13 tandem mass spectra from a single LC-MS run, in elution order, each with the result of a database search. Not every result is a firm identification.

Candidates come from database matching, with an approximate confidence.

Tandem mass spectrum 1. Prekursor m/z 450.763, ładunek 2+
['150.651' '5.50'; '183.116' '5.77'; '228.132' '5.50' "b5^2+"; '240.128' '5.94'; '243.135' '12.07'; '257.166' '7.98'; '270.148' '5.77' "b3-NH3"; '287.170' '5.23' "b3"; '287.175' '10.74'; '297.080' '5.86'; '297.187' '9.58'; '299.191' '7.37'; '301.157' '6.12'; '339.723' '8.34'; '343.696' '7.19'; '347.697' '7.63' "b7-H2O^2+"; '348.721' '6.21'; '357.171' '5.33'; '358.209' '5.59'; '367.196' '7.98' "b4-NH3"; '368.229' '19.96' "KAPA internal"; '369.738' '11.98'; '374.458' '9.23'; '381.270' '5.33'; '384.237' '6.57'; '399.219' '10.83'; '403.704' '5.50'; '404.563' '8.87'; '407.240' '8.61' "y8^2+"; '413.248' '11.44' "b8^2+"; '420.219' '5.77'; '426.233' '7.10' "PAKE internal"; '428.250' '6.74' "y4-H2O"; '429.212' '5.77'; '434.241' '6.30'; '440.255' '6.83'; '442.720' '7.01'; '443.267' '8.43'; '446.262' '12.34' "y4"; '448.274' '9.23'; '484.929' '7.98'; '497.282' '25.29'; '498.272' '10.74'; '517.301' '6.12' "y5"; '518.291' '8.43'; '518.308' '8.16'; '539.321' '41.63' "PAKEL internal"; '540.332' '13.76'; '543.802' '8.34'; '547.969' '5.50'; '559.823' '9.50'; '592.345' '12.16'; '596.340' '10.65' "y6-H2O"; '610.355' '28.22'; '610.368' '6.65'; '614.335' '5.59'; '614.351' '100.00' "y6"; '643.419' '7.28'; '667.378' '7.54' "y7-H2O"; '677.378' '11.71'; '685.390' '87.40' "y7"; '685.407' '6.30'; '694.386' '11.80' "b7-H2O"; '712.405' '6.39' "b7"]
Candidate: SKAPAKELG
Confidence in the match: high, 99%
Share of listed intensity explained: 48% | Bonds covered: 7 of 8 | Source protein: Junctophilin-1 (Jph1, Q9ET80) | Species: Mus musculus

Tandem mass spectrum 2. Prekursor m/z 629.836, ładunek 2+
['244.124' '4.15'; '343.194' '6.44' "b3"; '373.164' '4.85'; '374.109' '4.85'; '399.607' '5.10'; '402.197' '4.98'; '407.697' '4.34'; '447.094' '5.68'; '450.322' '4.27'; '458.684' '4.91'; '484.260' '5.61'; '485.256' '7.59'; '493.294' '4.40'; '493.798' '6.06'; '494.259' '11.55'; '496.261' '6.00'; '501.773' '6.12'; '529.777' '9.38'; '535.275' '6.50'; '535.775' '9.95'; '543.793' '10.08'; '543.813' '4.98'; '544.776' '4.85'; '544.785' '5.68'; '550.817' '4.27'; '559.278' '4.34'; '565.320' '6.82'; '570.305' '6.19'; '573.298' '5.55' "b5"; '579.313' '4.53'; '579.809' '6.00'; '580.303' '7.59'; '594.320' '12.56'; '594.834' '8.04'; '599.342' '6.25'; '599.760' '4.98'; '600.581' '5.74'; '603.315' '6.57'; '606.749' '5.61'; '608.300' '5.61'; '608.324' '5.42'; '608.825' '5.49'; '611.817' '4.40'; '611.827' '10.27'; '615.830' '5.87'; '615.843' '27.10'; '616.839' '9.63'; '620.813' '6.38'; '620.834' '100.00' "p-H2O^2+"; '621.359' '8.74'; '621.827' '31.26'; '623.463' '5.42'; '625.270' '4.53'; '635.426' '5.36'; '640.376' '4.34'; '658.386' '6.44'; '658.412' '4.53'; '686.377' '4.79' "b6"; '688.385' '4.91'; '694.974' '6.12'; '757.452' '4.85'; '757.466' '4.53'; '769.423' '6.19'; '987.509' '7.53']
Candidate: QTLVMLETVPQ
Confidence in the match: very low, 30%
Competing matches: ALSAMVSLEIPQ [very low, 5%]; another sequence or form [medium, 65%]

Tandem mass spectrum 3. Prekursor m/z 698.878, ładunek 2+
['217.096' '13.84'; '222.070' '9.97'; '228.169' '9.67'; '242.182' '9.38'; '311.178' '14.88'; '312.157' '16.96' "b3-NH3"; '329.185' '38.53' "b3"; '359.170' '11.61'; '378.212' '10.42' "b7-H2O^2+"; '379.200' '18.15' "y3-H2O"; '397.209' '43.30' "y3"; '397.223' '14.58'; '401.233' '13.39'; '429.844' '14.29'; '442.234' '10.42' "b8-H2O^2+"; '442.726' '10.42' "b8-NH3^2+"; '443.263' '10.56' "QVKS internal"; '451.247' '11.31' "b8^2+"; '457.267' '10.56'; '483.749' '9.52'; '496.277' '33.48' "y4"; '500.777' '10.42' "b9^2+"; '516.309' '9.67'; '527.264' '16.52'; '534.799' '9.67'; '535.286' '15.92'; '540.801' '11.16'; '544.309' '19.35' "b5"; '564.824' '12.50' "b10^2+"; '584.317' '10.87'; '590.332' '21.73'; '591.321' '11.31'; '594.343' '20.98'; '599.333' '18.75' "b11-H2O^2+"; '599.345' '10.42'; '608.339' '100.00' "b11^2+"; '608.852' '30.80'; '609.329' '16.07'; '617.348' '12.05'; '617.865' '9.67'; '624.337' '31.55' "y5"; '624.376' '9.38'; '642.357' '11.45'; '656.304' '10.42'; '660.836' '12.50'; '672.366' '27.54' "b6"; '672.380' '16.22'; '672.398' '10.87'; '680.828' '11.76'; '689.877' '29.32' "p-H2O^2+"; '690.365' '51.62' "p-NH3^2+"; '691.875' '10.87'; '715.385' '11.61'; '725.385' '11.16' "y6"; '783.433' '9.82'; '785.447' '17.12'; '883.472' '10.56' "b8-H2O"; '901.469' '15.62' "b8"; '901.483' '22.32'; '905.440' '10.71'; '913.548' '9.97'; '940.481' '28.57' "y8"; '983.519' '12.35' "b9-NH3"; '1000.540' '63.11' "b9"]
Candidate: SQIKSQTQVKSY
Confidence in the match: high, 99%
Share of listed intensity explained: 56% | Bonds covered: 9 of 11

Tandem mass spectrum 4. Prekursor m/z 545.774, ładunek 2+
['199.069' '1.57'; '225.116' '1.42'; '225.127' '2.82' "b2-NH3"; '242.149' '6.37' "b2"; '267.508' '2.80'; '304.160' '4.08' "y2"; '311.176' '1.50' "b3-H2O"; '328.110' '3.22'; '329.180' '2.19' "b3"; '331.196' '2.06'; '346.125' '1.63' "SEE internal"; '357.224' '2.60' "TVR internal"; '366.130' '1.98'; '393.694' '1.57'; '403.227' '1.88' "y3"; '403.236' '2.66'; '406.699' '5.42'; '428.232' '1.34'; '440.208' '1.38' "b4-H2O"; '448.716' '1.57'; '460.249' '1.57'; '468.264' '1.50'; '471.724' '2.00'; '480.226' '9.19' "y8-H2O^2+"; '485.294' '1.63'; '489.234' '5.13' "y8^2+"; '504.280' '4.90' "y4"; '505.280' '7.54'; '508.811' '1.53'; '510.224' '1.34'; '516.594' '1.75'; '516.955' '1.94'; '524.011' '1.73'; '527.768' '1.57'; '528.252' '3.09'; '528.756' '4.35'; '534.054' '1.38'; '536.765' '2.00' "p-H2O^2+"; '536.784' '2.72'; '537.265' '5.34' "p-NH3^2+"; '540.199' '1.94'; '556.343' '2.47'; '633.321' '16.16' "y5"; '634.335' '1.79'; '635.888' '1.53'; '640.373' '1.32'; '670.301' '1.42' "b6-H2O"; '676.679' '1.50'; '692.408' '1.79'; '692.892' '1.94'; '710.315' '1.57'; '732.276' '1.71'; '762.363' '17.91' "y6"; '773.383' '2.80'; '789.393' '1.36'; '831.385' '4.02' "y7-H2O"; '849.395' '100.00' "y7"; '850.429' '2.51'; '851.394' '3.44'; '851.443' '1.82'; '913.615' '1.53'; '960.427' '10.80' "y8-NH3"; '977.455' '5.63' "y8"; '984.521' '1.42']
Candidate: LQSEETVRE
Confidence in the match: high, 99%
Share of listed intensity explained: 69% | Bonds covered: 7 of 8 | Source protein: Seminal vesicle secretory protein 4 (Svs4, P18419) | Species: Mus musculus

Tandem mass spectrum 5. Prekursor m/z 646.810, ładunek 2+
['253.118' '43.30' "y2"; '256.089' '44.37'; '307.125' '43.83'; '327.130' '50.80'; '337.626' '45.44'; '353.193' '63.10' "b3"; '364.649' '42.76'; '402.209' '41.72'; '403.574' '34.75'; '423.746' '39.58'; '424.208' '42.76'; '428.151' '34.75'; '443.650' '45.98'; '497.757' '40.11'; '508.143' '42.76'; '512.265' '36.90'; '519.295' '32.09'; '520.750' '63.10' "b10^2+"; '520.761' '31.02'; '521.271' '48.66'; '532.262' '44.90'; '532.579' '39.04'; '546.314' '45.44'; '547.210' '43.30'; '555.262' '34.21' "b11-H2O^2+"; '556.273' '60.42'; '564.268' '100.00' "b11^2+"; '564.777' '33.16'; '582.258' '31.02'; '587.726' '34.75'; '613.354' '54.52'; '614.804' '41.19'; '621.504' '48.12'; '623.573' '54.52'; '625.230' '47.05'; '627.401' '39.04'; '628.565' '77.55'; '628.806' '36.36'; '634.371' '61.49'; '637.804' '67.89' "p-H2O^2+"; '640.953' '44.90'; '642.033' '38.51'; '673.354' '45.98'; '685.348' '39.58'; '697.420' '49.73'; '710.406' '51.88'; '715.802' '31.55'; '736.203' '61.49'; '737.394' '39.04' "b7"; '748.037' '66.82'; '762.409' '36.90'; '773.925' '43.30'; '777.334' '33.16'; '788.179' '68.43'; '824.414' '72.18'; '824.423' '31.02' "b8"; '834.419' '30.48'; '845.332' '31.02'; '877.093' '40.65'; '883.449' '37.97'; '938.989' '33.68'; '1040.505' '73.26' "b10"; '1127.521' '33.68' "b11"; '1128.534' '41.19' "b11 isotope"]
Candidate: SKHPSSISSESF
Confidence in the match: fairly high, 90%
Share of listed intensity explained: 20% | Bonds covered: 5 of 11 | Source protein: Seminal vesicle secretory protein 5 (Svs5, P30933) | Species: Mus musculus

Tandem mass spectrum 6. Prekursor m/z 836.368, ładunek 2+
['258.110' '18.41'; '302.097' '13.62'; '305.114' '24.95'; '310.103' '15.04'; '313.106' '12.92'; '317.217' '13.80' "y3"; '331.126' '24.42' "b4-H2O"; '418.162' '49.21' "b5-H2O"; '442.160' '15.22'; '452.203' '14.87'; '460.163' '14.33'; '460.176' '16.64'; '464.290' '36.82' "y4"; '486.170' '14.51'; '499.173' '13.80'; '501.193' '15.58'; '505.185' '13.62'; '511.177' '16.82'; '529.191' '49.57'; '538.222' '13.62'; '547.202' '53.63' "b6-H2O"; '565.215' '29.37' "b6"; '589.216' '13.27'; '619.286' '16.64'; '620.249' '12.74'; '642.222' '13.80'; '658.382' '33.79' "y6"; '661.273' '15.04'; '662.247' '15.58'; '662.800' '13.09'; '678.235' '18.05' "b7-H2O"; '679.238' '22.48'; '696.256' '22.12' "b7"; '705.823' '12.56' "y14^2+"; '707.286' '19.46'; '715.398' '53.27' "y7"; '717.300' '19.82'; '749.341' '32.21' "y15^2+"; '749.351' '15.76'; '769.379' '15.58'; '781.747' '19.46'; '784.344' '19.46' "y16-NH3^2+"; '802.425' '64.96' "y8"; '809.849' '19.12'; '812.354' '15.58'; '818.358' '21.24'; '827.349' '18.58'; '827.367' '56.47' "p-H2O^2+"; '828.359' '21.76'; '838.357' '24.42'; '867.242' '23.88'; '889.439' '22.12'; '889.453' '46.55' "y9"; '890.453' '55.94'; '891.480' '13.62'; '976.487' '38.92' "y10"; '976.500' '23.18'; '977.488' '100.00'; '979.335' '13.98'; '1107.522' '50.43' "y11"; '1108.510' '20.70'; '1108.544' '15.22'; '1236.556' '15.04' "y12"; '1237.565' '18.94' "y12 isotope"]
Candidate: SSSSSEMSSSGGHFGLK
Confidence in the match: high, 99%
Share of listed intensity explained: 43% | Bonds covered: 11 of 16 | Source protein: Seminal vesicle secretory protein 5 (Svs5, P30933) | Species: Mus musculus

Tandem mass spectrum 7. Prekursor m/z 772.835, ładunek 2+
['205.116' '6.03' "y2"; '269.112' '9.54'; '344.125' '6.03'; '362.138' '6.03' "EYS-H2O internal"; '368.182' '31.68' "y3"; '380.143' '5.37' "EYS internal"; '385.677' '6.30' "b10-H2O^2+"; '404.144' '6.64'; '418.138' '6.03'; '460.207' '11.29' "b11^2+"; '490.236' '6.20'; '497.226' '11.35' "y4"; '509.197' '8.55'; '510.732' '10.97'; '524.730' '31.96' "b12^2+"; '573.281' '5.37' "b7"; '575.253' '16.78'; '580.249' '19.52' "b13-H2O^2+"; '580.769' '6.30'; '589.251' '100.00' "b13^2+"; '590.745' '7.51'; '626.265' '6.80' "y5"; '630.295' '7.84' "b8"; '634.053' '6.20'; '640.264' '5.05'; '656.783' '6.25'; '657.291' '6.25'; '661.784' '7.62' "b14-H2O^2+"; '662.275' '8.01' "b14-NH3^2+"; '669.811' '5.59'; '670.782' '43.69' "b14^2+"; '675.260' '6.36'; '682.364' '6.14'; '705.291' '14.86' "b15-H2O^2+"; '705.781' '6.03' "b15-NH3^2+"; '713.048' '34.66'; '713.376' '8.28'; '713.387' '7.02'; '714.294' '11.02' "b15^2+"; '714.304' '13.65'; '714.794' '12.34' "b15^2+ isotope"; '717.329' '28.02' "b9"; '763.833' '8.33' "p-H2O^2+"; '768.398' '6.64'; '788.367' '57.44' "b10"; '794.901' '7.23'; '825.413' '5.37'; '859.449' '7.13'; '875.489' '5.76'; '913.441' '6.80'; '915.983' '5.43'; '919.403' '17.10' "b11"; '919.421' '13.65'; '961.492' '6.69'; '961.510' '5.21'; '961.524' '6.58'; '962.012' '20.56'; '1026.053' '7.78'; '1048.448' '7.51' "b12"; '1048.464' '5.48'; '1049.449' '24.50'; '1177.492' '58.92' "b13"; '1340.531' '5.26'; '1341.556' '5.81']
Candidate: RAGGSGSGSAMEEYSV
Confidence in the match: high, 99%
Share of listed intensity explained: 61% | Bonds covered: 9 of 15 | Source protein: Seminal vesicle secretory protein 5 (Svs5, P30933) | Species: Mus musculus

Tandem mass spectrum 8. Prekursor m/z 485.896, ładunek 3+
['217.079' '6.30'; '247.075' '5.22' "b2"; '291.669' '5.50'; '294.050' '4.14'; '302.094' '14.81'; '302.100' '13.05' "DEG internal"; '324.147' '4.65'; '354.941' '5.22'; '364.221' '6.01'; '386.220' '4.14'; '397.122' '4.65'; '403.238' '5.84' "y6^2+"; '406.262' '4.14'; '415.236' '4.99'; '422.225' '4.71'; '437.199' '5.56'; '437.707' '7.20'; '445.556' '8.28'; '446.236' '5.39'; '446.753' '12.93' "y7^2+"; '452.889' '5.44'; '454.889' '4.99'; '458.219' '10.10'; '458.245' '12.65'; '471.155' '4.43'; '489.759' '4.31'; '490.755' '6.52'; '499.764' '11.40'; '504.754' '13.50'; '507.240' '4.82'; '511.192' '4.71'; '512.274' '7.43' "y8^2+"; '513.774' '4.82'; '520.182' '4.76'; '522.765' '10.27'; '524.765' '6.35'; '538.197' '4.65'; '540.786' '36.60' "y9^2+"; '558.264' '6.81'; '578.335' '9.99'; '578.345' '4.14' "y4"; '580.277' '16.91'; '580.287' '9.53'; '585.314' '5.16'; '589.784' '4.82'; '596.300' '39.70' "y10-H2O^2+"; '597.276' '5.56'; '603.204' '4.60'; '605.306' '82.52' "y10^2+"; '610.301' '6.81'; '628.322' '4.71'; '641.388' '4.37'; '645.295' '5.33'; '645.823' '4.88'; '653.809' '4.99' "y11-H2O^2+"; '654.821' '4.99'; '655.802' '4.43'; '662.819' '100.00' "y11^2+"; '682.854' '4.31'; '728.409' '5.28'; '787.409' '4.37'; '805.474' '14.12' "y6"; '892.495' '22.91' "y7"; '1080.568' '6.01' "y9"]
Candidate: MDEGMSQVRKQF
Confidence in the match: high, 99%
Share of listed intensity explained: 52% | Bonds covered: 7 of 11

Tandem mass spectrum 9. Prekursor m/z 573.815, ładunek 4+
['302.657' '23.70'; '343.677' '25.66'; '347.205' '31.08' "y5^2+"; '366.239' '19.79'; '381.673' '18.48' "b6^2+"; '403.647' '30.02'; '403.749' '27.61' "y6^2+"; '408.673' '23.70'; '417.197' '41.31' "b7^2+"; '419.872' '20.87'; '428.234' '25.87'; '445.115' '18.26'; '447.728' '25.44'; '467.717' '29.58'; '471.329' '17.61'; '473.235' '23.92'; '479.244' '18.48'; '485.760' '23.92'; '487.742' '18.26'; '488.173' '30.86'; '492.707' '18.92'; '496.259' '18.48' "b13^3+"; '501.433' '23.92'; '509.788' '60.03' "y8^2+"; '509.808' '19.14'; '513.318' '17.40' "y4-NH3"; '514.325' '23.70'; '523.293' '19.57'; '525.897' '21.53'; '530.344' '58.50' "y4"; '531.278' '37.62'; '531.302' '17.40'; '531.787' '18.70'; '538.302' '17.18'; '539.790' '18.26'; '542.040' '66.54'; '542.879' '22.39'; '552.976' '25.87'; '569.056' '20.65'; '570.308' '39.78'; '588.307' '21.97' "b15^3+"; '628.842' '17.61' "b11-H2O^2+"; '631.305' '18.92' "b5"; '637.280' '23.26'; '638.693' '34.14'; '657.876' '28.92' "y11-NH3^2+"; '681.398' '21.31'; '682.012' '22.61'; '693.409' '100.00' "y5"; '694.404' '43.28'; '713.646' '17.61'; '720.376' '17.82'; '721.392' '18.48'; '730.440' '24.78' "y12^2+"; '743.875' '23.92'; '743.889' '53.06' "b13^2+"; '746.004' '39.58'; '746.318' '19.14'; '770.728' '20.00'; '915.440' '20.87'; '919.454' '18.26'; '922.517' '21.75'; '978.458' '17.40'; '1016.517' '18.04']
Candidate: KHNNHMAKVLTPDLYNKLR
Confidence in the match: fairly high, 90%
Share of listed intensity explained: 31% | Bonds covered: 7 of 18 | Source protein: Creatine kinase M-type (Ckm, P07310) | Species: Mus musculus

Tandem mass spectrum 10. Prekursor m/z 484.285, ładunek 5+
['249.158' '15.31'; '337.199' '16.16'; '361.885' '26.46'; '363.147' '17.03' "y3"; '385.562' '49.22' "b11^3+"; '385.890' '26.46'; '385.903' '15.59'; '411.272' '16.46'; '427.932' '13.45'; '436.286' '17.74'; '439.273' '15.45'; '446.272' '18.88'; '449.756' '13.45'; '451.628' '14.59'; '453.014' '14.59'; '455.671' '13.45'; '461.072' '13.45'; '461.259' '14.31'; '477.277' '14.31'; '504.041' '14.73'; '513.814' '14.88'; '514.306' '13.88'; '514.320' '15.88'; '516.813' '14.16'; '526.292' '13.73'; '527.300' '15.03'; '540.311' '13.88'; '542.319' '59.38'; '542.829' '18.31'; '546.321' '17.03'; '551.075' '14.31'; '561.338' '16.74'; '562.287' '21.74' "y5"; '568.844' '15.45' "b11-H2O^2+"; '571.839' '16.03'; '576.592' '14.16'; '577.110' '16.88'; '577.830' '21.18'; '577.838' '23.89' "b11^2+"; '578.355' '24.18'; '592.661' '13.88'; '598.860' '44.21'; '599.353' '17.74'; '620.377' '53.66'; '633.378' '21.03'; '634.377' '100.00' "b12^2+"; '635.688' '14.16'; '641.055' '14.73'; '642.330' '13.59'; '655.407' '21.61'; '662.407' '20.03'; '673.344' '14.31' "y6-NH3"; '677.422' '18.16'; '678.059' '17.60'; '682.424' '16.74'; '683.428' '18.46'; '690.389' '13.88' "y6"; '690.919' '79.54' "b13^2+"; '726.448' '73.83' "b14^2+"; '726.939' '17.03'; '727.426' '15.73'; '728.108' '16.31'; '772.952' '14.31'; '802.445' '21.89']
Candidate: AGIKKKGERADLIAYLKKATNE
Confidence in the match: fairly high, 90%
Share of listed intensity explained: 29% | Bonds covered: 7 of 21 | Source protein: Cytochrome c, somatic (Cycs, P62897) | Species: Mus musculus

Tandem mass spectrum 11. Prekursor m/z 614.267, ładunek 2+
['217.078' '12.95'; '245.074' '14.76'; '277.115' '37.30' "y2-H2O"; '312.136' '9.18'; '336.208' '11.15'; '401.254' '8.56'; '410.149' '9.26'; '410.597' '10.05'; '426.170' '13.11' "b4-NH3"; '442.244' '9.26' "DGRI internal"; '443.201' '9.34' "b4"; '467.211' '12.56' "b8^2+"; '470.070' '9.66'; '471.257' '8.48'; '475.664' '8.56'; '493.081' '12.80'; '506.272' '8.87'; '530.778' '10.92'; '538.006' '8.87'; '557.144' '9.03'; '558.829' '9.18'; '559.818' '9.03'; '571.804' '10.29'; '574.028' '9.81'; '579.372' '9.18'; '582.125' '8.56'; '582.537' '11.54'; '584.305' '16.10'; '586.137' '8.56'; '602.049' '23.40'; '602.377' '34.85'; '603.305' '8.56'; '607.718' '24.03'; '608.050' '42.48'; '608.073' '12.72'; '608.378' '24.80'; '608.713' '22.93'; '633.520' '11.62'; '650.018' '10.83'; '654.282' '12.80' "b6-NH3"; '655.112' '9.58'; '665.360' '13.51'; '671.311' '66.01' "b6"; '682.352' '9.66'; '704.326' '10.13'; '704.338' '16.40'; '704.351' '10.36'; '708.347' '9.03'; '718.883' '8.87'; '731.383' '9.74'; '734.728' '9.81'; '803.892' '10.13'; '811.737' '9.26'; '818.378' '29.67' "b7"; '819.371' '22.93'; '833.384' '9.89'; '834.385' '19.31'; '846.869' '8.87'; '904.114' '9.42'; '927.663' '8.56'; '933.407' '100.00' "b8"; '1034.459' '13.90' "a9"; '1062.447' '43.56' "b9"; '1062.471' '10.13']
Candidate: NDGRIDFDEF
Confidence in the match: high, 99%
Share of listed intensity explained: 34% | Bonds covered: 5 of 9 | Source protein: Troponin C, skeletal muscle (Tnnc2, P20801) | Species: Mus musculus

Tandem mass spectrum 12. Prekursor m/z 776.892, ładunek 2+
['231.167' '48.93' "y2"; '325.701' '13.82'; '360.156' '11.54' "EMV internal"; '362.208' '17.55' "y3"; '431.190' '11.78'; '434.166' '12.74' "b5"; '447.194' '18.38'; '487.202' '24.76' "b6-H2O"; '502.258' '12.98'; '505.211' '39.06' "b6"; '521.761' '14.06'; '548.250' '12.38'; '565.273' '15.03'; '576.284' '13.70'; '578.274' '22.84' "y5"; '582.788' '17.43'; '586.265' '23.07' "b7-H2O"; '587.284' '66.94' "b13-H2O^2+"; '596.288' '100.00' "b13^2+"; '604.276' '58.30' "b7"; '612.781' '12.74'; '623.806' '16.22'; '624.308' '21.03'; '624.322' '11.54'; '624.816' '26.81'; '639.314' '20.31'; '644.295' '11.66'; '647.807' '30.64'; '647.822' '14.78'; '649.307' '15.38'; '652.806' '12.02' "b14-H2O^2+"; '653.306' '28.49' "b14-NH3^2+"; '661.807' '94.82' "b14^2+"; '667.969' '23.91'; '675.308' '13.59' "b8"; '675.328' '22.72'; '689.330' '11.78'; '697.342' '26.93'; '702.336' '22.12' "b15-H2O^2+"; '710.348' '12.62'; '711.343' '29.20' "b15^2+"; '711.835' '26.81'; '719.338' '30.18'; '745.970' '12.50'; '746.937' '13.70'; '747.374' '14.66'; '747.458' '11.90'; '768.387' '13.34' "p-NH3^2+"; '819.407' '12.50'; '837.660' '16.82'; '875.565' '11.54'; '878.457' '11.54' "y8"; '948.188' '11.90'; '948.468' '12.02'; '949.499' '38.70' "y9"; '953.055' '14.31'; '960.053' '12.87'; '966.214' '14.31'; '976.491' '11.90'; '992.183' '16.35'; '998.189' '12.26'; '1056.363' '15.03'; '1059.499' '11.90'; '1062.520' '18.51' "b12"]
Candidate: MGSGTAVAKTASEMVL
Confidence in the match: high, 99%
Share of listed intensity explained: 51% | Bonds covered: 9 of 15

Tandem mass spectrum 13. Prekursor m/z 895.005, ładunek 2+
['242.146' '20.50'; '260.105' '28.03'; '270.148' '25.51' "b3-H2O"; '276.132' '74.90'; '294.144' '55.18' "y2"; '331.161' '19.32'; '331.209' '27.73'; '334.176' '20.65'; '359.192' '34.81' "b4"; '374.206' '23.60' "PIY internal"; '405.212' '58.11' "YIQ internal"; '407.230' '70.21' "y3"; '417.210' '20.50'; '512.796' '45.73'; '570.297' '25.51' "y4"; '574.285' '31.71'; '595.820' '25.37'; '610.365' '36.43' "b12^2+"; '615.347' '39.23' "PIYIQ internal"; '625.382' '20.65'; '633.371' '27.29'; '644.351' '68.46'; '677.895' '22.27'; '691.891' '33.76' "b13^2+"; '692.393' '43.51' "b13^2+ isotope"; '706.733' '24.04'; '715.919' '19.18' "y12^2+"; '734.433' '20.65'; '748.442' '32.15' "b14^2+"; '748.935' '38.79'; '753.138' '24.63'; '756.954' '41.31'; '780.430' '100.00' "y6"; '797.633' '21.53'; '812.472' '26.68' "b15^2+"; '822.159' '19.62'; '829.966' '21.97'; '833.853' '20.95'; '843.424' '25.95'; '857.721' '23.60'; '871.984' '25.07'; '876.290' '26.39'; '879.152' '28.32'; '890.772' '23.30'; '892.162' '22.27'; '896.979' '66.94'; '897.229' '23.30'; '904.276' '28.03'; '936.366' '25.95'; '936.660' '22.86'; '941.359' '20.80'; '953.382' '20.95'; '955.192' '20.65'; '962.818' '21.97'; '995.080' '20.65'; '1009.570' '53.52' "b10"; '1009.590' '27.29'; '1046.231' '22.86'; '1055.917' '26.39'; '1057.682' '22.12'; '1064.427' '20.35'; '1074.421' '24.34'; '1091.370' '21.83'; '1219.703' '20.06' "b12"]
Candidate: TSVAPVLRGQPIYIQF
Confidence in the match: fairly high, 90%
Share of listed intensity explained: 35% | Bonds covered: 6 of 15 | Source protein: Polypyrimidine tract-binding protein 1 (Ptbp1, P17225) | Species: Mus musculus

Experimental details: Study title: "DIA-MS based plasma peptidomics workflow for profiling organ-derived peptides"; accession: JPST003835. In terms of species, the sample is from Mus musculus. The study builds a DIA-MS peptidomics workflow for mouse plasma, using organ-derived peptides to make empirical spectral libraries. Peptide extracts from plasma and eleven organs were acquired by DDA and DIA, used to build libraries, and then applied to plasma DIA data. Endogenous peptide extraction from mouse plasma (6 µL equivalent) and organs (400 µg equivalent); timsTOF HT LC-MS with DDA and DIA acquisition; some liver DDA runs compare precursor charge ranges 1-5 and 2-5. The sample: material: muscle; extract: endogenous peptide extract. Take into account that no protease digestion was applied to these peptides. The data come from timsTOF HT.